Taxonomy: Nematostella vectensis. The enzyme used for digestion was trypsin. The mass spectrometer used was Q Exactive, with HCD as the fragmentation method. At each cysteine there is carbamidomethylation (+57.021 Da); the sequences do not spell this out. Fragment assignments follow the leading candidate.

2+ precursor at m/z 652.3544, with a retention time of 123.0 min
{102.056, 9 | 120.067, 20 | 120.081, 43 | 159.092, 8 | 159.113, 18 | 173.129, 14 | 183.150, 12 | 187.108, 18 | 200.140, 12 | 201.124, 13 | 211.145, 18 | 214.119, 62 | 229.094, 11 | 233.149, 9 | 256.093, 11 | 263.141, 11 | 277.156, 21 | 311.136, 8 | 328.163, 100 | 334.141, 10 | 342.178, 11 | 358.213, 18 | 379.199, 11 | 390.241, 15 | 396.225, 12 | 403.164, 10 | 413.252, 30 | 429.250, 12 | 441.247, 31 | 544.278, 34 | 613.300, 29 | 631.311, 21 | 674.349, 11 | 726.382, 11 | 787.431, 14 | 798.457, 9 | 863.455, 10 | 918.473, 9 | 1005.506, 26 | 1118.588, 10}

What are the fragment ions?
y1 +T (120.07), y2 +I (233.15), y8 (863.46), b2 +VN (214.12), b3 +N (328.16), b4 +I (441.25), b7 +PIF (798.46), y1-H2O (102.06), b3-NH3 (311.14), a4 (413.25), internal FAD (334.14), internal NNI (342.18), internal PIF (358.21), internal PIFA (429.25), internal PIFAD (544.28), internal PIFADS (631.31), Imm-F (120.08)

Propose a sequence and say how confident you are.
#1 VNNIPIFADSIT (0.99)